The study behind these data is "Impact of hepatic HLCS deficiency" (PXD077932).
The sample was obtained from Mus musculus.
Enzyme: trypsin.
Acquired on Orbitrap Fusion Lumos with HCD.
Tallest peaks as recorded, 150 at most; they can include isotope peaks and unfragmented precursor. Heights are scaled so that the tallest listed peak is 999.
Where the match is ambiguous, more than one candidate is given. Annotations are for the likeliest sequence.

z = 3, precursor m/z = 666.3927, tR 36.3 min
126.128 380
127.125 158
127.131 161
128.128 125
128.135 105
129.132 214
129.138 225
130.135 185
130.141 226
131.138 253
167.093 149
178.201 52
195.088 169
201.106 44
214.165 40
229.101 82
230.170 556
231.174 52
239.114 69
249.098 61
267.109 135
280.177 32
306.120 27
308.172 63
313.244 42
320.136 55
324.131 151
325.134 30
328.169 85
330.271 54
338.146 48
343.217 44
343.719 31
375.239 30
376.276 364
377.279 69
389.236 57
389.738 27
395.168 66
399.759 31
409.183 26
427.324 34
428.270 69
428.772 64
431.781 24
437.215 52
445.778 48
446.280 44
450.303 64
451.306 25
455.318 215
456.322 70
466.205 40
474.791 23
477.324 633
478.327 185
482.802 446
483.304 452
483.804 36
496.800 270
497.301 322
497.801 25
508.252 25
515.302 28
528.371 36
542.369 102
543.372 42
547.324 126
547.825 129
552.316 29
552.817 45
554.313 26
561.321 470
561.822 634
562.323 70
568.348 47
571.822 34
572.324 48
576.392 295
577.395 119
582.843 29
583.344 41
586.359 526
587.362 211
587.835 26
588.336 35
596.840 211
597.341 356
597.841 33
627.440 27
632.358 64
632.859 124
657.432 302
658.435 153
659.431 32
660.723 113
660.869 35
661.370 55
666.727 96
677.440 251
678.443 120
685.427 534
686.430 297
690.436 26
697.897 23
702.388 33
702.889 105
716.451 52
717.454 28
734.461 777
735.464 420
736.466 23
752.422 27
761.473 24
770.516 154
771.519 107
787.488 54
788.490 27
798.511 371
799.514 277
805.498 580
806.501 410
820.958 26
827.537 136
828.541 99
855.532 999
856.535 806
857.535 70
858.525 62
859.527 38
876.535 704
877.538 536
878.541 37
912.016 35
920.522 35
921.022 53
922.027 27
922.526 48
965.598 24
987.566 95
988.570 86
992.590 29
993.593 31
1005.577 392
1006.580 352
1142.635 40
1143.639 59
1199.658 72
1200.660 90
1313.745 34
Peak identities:
| m/z | ion |
|---|---|
| 126.128 | reporter ion |
| 127.125 | reporter ion |
| 127.131 | reporter ion |
| 128.128 | reporter ion |
| 128.135 | reporter ion |
| 129.132 | reporter ion |
| 129.138 | reporter ion |
| 130.135 | reporter ion |
| 130.141 | reporter ion |
| 131.138 | reporter ion |
| 167.093 | GH-CO internal |
| 195.088 | GH internal |
| 201.106 | PM-CO internal |
| 229.101 | PM internal |
| 230.170 | cleaved tag |
| 231.174 | cleaved tag isotope |
| 239.114 | HE-CO internal |
| 249.098 | HE-H2O internal |
| 267.109 | HE internal |
| 306.120 | GHE-H2O internal |
| 308.172 | LGH internal |
| 320.136 | HEA-H2O internal |
| 324.131 | GHE internal |
| 325.134 | GHE internal isotope |
| 328.169 | PMV internal |
| 330.271 | a1 |
| 338.146 | HEA internal |
| 343.217 | b4^2 |
| 343.719 | b4^2 isotope |
| 376.276 | y1 |
| 377.279 | y1 isotope |
| 395.168 | GHEA internal |
| 399.759 | b5^2 |
| 409.183 | HEAA internal |
| 427.324 | a2 |
| 428.270 | b6^2 |
| 428.772 | b6^2 isotope |
| 437.215 | LGHE internal |
| 455.318 | b2 |
| 456.322 | b2 isotope |
| 477.324 | y2 |
| 478.327 | y2 isotope |
| 496.800 | b7^2 |
| 497.301 | b7^2 isotope |
| 497.801 | b7^2 2nd isotope |
| 552.316 | b8-H2O^2 |
| 561.321 | b8^2 |
| 561.822 | b8^2 isotope |
| 562.323 | b8^2 2nd isotope |
| 568.348 | b3-H2O |
| 571.822 | y9^2 |
| 572.324 | y9^2 isotope |
| 576.392 | y3 |
| 577.395 | y3 isotope |
| 586.359 | b3 |
| 587.362 | b3 isotope |
| 587.835 | b9-H2O^2 |
| 588.336 | b9-H2O^2 isotope |
| 596.840 | b9^2 |
| 632.358 | b10^2 |
| 657.432 | a4 |
| 658.435 | a4 isotope |
| 659.431 | y4-H2O |
| 660.723 | parent-NH3^3 |
| 660.869 | b11^2 |
| 661.370 | b11^2 isotope |
| 677.440 | y4 |
| 678.443 | y4 isotope |
| 685.427 | b4 |
| 686.430 | b4 isotope |
| 697.897 | y12-NH3^2 |
| 702.388 | b12-H2O^2 |
| 716.451 | y5-H2O |
| 717.454 | y5-H2O isotope |
| 734.461 | y5 |
| 735.464 | y5 isotope |
| 736.466 | y5 2nd isotope |
| 770.516 | a5 |
| 771.519 | a5 isotope |
| 787.488 | y6-H2O |
| 788.490 | y6-H2O isotope |
| 798.511 | b5 |
| 799.514 | b5 isotope |
| 805.498 | y6 |
| 806.501 | y6 isotope |
| 827.537 | a6 |
| 828.541 | a6 isotope |
| 855.532 | b6 |
| 856.535 | b6 isotope |
| 857.535 | b6 2nd isotope |
| 858.525 | y7-H2O |
| 859.527 | y7-H2O isotope |
| 876.535 | y7 |
| 877.538 | y7 isotope |
| 878.541 | y7 2nd isotope |
| 987.566 | y8-H2O |
| 988.570 | y8-H2O isotope |
| 992.590 | b7 |
| 993.593 | b7 isotope |
| 1005.577 | y8 |
| 1006.580 | y8 isotope |
| 1142.635 | y9 |
| 1199.658 | y10 |
| 1200.660 | y10 isotope |
Sequence: K[+229.1629]PMVLGHEAAGTVTK[+229.1629]
Confidence: fair
Not ruled out: [+229.1629]-KPMVLGHEAAGTVTK[+229.1629] [speculative]
The fragments leave the site open.
Protein match: Sorbitol dehydrogenase (Sord, Q64442); Protein positions: 64-78; Organism: Mus musculus